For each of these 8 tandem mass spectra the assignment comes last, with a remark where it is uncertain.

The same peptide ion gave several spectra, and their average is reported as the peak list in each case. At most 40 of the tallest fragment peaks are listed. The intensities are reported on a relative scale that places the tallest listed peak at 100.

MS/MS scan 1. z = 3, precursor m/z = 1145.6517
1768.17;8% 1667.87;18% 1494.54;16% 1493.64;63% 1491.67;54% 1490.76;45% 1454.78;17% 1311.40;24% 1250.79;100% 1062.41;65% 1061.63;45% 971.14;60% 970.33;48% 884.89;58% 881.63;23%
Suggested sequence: (+304.21)-VETGM(+15.99)IK(+304.21)PGMVVTFAPTGLTTEVK(+304.21) (prob. 30%); alternatively (+304.21)-VETGMIK(+304.21)PGM(+15.99)VVTFAPTGLTTEVK(+304.21) (prob. 25%); alternatively other (prob. 45%)
Assigned peaks, assuming the first: 881.63 y5, 1667.87 y13, 1768.17 b11

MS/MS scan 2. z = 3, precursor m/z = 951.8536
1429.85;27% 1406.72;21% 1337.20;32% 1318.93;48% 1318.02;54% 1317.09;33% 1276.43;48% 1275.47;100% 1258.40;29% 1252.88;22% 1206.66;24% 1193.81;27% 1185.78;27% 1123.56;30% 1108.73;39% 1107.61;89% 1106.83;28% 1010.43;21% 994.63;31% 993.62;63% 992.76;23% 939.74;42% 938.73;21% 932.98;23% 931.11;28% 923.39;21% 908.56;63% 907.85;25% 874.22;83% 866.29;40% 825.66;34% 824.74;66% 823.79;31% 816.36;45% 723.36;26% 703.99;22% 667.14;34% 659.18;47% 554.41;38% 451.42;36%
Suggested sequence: (+304.21)-M(+15.99)LAVLEQNILW(+15.99)VNPDC(+57.02)GLK(+304.21) (prob. 90%)
Assigned peaks: 451.42 y1, 554.41 y7^2, 667.14 b9^2, 723.36 b10^2, 824.74 b11^2, 874.22 b12^2, 931.11 b13^2, 993.62 y6, 994.63 y6 13C, 1107.61 y7, 1108.73 y7 13C, 1206.66 y8

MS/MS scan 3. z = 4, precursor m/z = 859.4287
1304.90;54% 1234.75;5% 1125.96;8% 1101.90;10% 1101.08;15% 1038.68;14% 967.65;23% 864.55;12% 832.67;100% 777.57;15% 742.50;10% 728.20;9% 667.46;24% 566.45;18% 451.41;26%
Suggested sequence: (+304.21)-HTGAGILSMANSGPNTN(+0.98)GSQFFIC(+57.02)TDK(+304.21) (prob. 60%); alternatively (+304.21)-HTGAGILSMANSGPN(+0.98)TNGSQFFIC(+57.02)TDK(+304.21) (prob. 10%); alternatively (+304.21)-HTGAGILSMANSGPNTNGSQ(+0.98)FFIC(+57.02)TDK(+304.21) (prob. 10%); alternatively (+304.21)-HTGAGILSMAN(+0.98)SGPNTNGSQFFIC(+57.02)TDK(+304.21) (prob. 5%)
Assigned peaks, assuming the first: 451.41 y1, 566.45 y2, 667.46 y3, 742.50 b13-H2O^2, 967.65 y14^2, 1101.08 b20^2, 1234.75 y7, 1304.90 b23^2

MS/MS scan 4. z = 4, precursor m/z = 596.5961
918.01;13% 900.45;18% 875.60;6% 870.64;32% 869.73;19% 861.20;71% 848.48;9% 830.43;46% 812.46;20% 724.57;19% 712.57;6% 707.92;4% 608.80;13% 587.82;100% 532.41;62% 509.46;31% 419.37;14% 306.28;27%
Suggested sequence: (+304.21)-NILN(+0.98)GTVFREPIIC(+57.02)K(+304.21) (prob. 85%); alternatively other (prob. 15%)
Assigned peaks: 306.28 y2^2, 419.37 b1, 509.46 b7^2, 532.41 b2, 724.57 y3, 812.46 y11^2, 830.43 b12^2, 861.20 y12-H2O^2, 900.45 b6-H2O, 918.01 y13-H2O^2 or y13-NH3^2

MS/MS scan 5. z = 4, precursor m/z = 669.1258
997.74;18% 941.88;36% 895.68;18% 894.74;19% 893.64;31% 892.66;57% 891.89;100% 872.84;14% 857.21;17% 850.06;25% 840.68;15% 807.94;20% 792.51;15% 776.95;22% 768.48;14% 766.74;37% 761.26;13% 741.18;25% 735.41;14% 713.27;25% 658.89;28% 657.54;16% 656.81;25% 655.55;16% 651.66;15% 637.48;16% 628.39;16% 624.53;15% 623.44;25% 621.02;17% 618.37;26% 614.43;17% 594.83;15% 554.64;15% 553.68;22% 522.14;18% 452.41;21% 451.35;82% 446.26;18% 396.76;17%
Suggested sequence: (+304.21)-NM(+15.99)IIVPEMIGSIIGVYN(+0.98)GK(+304.21) (prob. 90%)
Assigned peaks: 451.35 y1, 452.41 y1 13C, 623.44 y3, 628.39 y9^2, 656.81 y10^2, 768.48 y4-H2O, 792.51 b4, 891.89 y14^2, 941.88 y15^2

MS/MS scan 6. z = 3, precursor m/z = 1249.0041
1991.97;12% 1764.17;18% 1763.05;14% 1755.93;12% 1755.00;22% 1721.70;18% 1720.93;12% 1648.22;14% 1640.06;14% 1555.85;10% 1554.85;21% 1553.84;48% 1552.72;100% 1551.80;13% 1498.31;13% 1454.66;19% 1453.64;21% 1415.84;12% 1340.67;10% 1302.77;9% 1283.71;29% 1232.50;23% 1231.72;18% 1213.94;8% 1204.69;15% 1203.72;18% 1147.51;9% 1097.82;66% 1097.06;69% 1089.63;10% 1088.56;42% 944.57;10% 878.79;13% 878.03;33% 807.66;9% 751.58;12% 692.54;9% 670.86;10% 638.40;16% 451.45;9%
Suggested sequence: (+304.21)-YAVIC(+57.02)QEN(+0.98)GLVPIVEPEILVDGSHDIQK(+304.21) (prob. 90%); alternatively (+304.21)-YAVIC(+57.02)Q(+0.98)ENGLVPIVEPEILVDGSHDIQK(+304.21) (prob. 5%)
Assigned peaks, assuming the first: 451.45 y1, 638.40 b3, 670.86 b9^2, 692.54 y3, 751.58 b4, 807.66 y4, 878.03 y13^2, 944.57 y5, 1088.56 y7, 1089.63 y7 13C, 1097.06 y17^2, 1203.72 y8, 1204.69 y8 13C, 1231.72 y20^2, 1283.71 b8, 1302.77 y9, 1340.67 b9, 1415.84 y10, 1453.64 b10, 1454.66 b10 13C, 1552.72 b11, 1553.84 b11 13C, 1648.22 b27^2, 1755.00 y13, 1755.93 y13 13C, 1763.05 b13, 1764.17 b13 13C

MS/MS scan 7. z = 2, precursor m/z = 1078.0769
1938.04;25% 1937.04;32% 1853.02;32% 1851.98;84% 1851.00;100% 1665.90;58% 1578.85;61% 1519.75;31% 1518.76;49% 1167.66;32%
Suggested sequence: (+304.21)-WSPELAAAC(+57.02)EVWK(+304.21) (prob. 60%); alternatively other (prob. 40%)
Assigned peaks: 1167.66 y7, 1518.76 b11, 1519.75 b11 13C

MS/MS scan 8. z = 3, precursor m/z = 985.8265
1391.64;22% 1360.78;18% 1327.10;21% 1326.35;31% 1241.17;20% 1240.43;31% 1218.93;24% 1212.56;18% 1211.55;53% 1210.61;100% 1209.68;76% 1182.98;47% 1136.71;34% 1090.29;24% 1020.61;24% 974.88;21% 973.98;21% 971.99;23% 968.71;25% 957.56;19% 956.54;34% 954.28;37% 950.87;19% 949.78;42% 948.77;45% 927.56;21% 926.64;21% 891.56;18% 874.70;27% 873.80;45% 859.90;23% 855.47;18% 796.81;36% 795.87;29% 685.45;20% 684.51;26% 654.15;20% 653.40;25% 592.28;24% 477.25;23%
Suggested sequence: (+304.21)-GDDSVLQ(+0.98)FGGGTLGHPWGNAPGAVANR (prob. 80%); alternatively (+304.21)-GDDSVLQFGGGTLGHPWGN(+0.98)APGAVANR (prob. 5%); alternatively other (prob. 15%)
Assigned peaks, assuming the first: 477.25 b2, 592.28 b3, 684.51 y7, 873.80 b15^2, 891.56 b6, 926.64 y10, 968.71 y20^2, 1020.61 b7, 1136.71 b20^2, 1182.98 y24^2, 1209.68 y12, 1240.43 y25^2, 1391.64 b26^2

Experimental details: This one is from Arabidopsis thaliana. Fragmentation | CID. Low-resolution MS/MS; allow 0.5 m/z on fragment masses.